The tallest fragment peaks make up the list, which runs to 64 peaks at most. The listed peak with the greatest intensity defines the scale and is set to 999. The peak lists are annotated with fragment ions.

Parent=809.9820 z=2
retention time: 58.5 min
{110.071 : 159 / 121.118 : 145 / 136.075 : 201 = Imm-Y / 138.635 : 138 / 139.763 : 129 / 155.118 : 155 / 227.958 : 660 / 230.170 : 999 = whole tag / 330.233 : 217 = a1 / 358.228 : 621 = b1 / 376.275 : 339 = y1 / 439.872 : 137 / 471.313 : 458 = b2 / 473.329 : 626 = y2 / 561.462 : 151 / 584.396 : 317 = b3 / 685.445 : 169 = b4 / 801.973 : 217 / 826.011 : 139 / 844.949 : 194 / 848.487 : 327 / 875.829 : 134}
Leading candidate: [TMT6plex]-QILTSPNYPK[TMT6plex], very strong, 99%
Modified residues: a TMT 6/10/11-plex tag on the N-terminus and a TMT 6/10/11-plex tag on K10 | Chemical formula: C69[13C]8H125N15[15N]2O20 | Monoisotopic mass: 1617.9496 Da | Precursor error: -0.1 ppm | Matched intensity: 60% | Cleavages seen: 6 of 9 | From protein: Uninflatable, isoform C (uif, E1JHA6) | Residues: 337-346

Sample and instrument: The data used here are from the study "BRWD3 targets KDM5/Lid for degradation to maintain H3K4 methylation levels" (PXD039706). The material is from Drosophila melanogaster. The peptides result from digestion with trypsin. How were the spectra acquired? On Orbitrap Fusion, using HCD.